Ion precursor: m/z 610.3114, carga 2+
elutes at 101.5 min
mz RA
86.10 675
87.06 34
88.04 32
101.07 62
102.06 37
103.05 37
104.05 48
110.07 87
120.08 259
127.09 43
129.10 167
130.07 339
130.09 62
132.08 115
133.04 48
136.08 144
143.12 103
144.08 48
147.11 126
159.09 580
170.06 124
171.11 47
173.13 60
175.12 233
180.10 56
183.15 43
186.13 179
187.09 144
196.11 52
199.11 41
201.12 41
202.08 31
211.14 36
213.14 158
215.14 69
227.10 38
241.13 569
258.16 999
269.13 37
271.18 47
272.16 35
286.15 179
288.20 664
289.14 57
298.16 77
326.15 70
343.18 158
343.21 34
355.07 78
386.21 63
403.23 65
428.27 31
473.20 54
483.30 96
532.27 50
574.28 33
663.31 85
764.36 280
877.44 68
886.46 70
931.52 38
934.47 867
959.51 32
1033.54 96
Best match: WVGLTMEDIR [99%]
Monoisotopic mass: 1218.6067 Da; Error: +1.3 ppm; Cleavages seen: 9 of 9; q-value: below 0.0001; From protein: Phosphatidylinositol transfer protein beta isoform (pitpnb, A0A8P4G550); Observed mass: 1218.608 Da; Order not fixed by the main ion series: none
Explained peaks: 86.10 immonium L/I, 88.04 immonium D, 102.06 immonium E, 104.05 immonium M, 143.12 int. GL-CO, 159.09 immonium W, 171.11 int. GL, 175.12 y1, 215.14 int. LT, 258.16 a2, 271.18 y2-NH3, 272.16 int. GLT, 286.15 b2, 288.20 y2, 343.18 b3, 403.23 y3, 532.27 y4, 663.31 y5, 764.36 y6, 877.44 y7, 934.47 y8, 1033.54 y9

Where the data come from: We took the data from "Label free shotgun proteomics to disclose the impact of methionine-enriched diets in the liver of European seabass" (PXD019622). The material is from Dicentrarchus labrax. The sample: material: liver; time: 85 days of feeding. The protease used was trypsin. Instrument used: Q Exactive.